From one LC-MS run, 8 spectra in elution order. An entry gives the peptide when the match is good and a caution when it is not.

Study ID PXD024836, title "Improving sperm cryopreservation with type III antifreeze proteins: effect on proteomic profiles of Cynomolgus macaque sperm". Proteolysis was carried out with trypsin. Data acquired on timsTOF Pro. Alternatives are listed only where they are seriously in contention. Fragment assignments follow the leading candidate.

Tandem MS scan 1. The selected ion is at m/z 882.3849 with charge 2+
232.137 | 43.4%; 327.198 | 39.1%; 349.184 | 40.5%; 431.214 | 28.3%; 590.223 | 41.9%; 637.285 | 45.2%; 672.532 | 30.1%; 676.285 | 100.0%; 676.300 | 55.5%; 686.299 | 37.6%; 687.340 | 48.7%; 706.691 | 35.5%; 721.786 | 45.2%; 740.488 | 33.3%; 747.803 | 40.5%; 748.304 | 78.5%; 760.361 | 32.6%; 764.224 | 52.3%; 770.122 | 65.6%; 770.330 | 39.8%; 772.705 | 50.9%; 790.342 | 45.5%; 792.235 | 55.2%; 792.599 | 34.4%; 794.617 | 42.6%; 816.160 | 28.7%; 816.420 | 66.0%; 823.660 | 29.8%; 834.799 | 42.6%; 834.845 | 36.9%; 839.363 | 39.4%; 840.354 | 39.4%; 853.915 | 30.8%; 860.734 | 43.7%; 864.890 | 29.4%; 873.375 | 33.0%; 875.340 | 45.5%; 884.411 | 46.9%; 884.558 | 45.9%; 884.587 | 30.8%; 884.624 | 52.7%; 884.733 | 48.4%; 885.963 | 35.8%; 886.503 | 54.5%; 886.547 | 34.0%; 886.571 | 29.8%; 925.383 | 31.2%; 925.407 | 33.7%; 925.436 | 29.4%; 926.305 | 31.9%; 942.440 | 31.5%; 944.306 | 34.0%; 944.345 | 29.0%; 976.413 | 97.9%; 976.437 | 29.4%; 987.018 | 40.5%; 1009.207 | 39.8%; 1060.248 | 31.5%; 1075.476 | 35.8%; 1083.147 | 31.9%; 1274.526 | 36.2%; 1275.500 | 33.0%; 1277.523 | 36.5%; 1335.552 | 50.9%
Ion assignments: {"232.137": "y2", "676.300": "y5", "747.803": "y12²⁺", "770.330": "b8-H2O", "839.363": "y6", "873.375": "precursor-H2O²⁺", "925.407": "b9", "976.437": "y7", "1075.476": "y8", "1277.523": "y10"}
Interpretation: VGIC[Carbamidomethyl]GSDVHYWEEGR (0.90)
Molecular formula: C76H110N22O25S; Observed mass: 1762.755 Da

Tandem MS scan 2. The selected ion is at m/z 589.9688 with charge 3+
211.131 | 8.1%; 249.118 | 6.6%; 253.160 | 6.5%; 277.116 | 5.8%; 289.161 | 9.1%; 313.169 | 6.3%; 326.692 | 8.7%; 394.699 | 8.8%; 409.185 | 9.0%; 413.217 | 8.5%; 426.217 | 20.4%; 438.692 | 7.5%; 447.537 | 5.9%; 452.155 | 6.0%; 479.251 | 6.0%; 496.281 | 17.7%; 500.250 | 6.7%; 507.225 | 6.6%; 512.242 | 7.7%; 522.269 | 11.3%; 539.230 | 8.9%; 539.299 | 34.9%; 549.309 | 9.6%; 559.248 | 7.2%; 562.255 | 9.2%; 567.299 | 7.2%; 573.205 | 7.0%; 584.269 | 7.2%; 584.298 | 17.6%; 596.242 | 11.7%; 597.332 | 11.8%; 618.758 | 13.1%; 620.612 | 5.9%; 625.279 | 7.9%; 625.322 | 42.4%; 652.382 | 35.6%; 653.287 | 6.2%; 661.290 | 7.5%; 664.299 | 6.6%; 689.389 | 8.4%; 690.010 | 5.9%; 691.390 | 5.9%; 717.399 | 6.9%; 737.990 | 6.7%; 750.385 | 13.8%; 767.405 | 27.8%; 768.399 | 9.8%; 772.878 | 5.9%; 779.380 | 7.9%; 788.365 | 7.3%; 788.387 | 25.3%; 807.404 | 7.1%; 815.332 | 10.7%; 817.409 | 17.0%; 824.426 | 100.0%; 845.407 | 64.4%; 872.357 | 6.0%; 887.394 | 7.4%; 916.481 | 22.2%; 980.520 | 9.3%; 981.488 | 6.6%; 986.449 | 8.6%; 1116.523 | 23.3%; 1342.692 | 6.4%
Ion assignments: {"253.160": "b2-NH3", "289.161": "y2", "313.169": "b5²⁺", "326.692": "y5²⁺", "394.699": "b6²⁺", "409.185": "y3-NH3", "426.217": "y3", "479.251": "b4-NH3", "496.281": "b4", "512.242": "internal RPEE", "522.269": "y4-NH3", "539.299": "y4", "584.298": "precursor-NH3³⁺", "597.332": "a5", "625.322": "b5", "652.382": "y5", "750.385": "y6-NH3", "767.405": "y6", "788.387": "b6", "807.404": "y7-NH3", "817.409": "a7", "824.426": "y7", "845.407": "b7", "980.520": "y9", "1116.523": "b10", "1342.692": "b12"}
Interpretation: LRPEEYGVGDLIHNR (0.99)
Molecular formula: C77H122N24O24; Observed mass: 1766.885 Da

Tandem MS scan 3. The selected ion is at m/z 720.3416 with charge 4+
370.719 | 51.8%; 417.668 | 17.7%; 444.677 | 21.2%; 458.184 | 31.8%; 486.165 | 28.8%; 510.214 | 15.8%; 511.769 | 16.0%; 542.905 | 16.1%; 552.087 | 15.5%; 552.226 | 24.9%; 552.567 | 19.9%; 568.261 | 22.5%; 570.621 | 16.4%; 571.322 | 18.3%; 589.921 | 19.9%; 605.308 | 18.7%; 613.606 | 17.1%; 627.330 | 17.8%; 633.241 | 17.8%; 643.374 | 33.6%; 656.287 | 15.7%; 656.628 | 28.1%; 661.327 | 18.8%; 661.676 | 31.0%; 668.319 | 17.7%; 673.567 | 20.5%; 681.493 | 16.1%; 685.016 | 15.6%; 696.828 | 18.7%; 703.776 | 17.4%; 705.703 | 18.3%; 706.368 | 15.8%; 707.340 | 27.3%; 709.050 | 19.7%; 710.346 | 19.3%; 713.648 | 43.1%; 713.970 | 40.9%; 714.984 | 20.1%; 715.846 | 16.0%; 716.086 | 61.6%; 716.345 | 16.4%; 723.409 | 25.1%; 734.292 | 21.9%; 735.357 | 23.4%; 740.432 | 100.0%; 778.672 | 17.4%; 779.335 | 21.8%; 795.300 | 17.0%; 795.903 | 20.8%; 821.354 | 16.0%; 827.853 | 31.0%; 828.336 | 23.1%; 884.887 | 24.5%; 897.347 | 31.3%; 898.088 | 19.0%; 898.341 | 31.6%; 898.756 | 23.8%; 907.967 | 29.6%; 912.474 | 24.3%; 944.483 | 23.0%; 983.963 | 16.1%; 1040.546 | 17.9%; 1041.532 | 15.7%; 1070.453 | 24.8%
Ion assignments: {"370.719": "y6²⁺", "486.165": "b4", "511.769": "y9-H2O²⁺", "552.226": "b14³⁺", "589.921": "b15³⁺", "605.308": "y16³⁺", "613.606": "b16³⁺", "633.241": "b5", "643.374": "y5", "656.287": "b17³⁺", "661.327": "y18³⁺", "713.648": "b19³⁺", "715.846": "precursor-H2O⁴⁺", "716.086": "precursor-NH3⁴⁺", "723.409": "y6-NH3", "734.292": "b6", "740.432": "y6", "827.853": "b14²⁺", "897.347": "b7", "912.474": "y8", "983.963": "b17²⁺", "1040.546": "y9"}
Interpretation: STC[Carbamidomethyl]HFTYPASHDLHLAQGDPNQLLR (0.90)
Molecular formula: C125H188N38O39S; Observed mass: 2877.337 Da

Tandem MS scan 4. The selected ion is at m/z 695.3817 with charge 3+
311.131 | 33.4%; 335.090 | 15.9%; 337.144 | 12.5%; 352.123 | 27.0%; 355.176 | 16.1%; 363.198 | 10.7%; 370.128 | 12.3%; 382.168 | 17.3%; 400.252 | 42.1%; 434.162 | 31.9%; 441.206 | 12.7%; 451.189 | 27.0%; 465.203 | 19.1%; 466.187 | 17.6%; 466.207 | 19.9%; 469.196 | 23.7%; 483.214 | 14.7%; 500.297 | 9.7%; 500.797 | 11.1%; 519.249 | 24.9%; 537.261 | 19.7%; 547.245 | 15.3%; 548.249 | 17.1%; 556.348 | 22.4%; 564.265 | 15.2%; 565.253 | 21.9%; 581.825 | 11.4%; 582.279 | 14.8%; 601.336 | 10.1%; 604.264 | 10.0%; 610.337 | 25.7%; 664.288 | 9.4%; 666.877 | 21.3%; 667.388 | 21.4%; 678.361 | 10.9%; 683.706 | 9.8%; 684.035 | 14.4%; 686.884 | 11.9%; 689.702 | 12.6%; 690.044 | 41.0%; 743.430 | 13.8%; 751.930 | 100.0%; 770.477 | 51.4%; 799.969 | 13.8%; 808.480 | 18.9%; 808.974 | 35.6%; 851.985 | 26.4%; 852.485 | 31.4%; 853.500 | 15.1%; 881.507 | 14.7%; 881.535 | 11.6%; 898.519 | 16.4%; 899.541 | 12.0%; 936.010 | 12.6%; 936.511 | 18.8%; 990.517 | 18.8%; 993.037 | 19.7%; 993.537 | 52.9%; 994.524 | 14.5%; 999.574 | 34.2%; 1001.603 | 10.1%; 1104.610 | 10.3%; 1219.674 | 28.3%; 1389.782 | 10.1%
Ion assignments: {"311.131": "b3", "370.128": "internal NN[Ammonia-loss]AS", "382.168": "b4", "400.252": "y4", "441.206": "a5", "451.189": "b5-H2O", "469.196": "b5", "500.297": "y9²⁺", "500.797": "y9²⁺+i", "556.348": "y5", "564.265": "b6-H2O", "565.253": "b6-NH3", "581.825": "y10²⁺", "582.279": "b6", "601.336": "y11-H2O²⁺", "610.337": "y11²⁺", "666.877": "y12²⁺", "686.884": "y13-NH3²⁺", "689.702": "precursor-NH3³⁺", "751.930": "y14²⁺", "770.477": "y7", "799.969": "y15-NH3²⁺", "808.480": "y15²⁺", "851.985": "y16²⁺", "852.485": "y16²⁺+i", "881.507": "y8-NH3", "936.010": "y18²⁺", "936.511": "y18²⁺+i", "993.037": "y19²⁺", "999.574": "y9", "1219.674": "y11", "1389.782": "y13"}
Interpretation: VNN[Ammonia-loss]ASLIGLGYTQTLRPGVK (0.70); or VN[Ammonia-loss]NASLIGLGYTQTLRPGVK (0.05)
Positional isomers that this scan does not fully resolve.
Observed mass: 2083.123 Da

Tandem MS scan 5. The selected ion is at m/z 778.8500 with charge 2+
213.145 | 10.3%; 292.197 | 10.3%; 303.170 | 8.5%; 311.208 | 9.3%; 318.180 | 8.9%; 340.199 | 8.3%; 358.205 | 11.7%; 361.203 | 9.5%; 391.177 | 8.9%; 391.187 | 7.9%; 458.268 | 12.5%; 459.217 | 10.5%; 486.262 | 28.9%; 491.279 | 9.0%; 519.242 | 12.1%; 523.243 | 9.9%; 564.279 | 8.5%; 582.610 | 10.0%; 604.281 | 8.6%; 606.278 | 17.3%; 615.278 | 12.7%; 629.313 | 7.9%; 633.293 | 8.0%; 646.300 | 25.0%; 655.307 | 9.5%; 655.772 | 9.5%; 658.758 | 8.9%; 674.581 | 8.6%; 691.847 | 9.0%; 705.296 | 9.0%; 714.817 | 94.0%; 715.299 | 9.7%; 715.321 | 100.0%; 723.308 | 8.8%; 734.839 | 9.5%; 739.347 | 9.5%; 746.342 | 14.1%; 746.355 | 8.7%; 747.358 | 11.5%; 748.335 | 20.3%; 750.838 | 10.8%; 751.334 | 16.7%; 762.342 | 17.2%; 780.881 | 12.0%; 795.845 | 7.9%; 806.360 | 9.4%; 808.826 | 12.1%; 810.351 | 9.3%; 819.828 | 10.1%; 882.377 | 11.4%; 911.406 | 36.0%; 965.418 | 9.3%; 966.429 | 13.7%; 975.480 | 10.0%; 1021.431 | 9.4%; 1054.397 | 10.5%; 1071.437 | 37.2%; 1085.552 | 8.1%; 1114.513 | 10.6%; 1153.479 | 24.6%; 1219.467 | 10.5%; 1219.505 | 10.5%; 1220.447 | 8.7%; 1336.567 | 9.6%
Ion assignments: {"358.205": "internal PIF", "391.187": "y3", "458.268": "a5", "486.262": "b5", "646.300": "b6", "714.817": "y11²⁺", "715.321": "y11²⁺+i", "748.335": "y6", "911.406": "y7", "1054.397": "y8-NH3", "1071.437": "y8"}
Interpretation: GAPIFC[Carbamidomethyl]YDEIN[Deamidated]TR (0.70)
Observed mass: 1555.685 Da

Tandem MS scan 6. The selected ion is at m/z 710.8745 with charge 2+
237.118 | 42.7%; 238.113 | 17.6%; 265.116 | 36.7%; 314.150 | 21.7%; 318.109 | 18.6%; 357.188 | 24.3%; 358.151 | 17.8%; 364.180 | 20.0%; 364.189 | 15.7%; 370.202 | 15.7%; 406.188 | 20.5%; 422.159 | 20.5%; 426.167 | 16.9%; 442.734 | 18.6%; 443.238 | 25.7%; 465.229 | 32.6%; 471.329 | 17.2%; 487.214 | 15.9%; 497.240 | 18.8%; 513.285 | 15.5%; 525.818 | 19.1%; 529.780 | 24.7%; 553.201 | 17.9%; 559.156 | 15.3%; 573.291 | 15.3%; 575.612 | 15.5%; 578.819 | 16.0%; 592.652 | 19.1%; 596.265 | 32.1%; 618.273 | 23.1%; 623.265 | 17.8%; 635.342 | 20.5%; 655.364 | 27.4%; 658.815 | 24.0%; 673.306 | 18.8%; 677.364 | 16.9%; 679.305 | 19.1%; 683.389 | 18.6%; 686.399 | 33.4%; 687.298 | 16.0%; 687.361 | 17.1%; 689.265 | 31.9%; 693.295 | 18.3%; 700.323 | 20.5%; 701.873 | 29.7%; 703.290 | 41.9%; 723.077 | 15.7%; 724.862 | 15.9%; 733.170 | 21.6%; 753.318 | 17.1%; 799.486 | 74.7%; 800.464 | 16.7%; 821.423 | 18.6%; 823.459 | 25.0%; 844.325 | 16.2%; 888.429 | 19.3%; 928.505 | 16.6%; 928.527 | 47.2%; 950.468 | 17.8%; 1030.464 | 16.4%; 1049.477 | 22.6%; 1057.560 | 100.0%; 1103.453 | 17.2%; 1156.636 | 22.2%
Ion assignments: {"237.118": "a2", "265.116": "b2", "364.189": "b3", "578.819": "y10²⁺", "686.399": "y6", "701.873": "precursor-H2O²⁺", "799.486": "y7", "928.527": "y8", "1057.560": "y9", "1156.636": "y10"}
Interpretation: TYVEEITDLPIK (0.80)
Observed mass: 1419.734 Da

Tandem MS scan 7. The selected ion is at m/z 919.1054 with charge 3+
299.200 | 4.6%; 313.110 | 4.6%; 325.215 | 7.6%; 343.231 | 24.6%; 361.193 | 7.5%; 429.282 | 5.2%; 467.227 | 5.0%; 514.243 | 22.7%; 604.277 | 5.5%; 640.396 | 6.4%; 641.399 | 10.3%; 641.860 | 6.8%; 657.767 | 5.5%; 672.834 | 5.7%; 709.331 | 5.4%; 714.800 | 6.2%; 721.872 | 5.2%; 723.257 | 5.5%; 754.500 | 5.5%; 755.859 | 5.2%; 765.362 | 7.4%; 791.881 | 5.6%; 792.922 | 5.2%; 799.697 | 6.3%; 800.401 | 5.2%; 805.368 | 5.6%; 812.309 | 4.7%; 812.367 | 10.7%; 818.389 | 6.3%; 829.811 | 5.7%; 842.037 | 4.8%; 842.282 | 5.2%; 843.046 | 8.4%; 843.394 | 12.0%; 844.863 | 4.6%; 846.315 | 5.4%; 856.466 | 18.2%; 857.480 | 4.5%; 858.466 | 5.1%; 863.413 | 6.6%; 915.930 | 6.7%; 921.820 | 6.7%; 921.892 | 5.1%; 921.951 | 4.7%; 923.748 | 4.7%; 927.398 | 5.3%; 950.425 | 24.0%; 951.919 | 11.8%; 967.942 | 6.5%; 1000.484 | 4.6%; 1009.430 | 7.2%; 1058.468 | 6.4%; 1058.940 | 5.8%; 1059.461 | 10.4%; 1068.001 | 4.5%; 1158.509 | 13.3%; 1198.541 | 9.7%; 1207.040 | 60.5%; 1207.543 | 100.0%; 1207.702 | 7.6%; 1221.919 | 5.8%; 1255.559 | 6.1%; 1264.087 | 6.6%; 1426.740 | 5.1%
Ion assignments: {"325.215": "b3-H2O", "343.231": "b3", "361.193": "y2", "514.243": "internal PSITD", "604.277": "y4", "640.396": "b6", "714.800": "y11²⁺", "812.367": "y6", "844.863": "y13²⁺", "856.466": "b8", "927.398": "y7", "950.425": "y15²⁺", "1058.468": "y17²⁺", "1068.001": "b19-NH3²⁺", "1158.509": "y19²⁺", "1198.541": "y20-NH3²⁺", "1207.040": "y20²⁺", "1207.543": "y20²⁺+i"}
Interpretation: TKIPSITDPNFINNC[Carbamidomethyl]LDAHNEWR (0.90)
Molecular formula: C120H183N35O38S; Observed mass: 2754.294 Da

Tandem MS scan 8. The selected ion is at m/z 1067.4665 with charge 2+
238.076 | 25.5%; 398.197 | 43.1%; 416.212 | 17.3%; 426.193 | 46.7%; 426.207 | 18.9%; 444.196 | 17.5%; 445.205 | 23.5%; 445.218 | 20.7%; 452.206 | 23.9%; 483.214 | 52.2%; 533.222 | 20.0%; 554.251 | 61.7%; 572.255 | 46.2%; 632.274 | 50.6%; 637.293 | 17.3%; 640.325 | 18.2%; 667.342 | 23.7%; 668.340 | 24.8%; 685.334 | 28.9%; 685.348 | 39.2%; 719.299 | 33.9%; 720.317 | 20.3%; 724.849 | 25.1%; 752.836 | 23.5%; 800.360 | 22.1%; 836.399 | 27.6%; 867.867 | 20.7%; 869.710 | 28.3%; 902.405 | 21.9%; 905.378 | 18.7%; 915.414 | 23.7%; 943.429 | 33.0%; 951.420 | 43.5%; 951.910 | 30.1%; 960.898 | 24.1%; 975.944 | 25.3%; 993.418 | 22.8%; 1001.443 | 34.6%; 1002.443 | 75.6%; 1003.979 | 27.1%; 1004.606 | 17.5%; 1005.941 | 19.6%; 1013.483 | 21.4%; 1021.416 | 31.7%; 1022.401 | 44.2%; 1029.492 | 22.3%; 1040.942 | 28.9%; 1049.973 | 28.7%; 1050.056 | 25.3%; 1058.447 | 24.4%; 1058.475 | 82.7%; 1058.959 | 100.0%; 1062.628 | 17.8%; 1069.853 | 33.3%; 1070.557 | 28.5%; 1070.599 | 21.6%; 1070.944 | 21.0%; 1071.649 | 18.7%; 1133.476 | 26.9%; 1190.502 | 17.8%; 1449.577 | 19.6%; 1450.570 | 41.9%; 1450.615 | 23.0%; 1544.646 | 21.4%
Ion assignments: {"416.212": "a5", "426.193": "b5-H2O", "444.196": "b5", "483.214": "b6-H2O", "554.251": "b7-H2O", "572.255": "b7", "632.274": "y5", "667.342": "b8-H2O", "685.348": "b8", "719.299": "y6", "800.360": "b9", "902.405": "y16²⁺", "905.378": "y7", "1001.443": "b11", "1058.475": "precursor-H2O²⁺", "1058.959": "precursor-NH3²⁺", "1133.476": "y9", "1449.577": "y12", "1544.646": "y13-H2O"}
Interpretation: EGSGIGAIDSNLDWSHNFTN (0.90)
Molecular formula: C91H132N26O34; Observed mass: 2132.918 Da